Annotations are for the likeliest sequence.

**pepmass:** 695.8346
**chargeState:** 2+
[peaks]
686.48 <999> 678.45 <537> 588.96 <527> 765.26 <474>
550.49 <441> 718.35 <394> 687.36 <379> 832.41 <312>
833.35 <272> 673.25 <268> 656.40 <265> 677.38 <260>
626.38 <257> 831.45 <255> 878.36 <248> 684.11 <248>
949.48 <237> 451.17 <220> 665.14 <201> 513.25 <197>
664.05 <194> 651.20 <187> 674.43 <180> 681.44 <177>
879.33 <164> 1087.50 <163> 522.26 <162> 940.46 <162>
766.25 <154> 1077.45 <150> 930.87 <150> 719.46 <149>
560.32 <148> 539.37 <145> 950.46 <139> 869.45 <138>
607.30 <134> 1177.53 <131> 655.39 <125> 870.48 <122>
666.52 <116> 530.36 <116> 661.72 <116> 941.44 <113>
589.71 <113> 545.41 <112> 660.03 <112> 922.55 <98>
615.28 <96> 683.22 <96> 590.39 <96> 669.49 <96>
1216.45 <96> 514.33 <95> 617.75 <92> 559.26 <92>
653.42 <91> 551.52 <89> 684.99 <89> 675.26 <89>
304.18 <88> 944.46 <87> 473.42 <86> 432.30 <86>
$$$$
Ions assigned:
304.18: y2
451.17: y3
513.25: b5
522.26: y4
539.37: y9^2
588.96: y10^2
626.38: b6
651.20: y5
686.48: precursor-H2O^2
765.26: y6
766.25: y6 13C
869.45: b8
878.36: y7
879.33: y7 13C
940.46: b9
941.44: b9 13C
949.48: y8
950.46: y8 13C
1077.45: y9
1087.50: b10
1216.45: b11
Best candidate: DVVQALNEAM(ox)ER
Confidence: 99%
Explained intensity: 40%; Bond coverage: 10 of 11; Protein match: Phosphotransferase (KP509_23G007200, A0A8T2RWN8); Residues: 262-273; Taxon: Ceratopteris richardii; Precursor neutral mass: 1389.655 Da; Order not fixed by the main ion series: D1-V2

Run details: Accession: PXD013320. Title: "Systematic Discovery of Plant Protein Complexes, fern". The sample was obtained from Ceratopteris richardii. Proteins were proteolysed with trypsin. Mass spectrometer used: Orbitrap Fusion. MS2 resolution: low (0.5 m/z tolerance).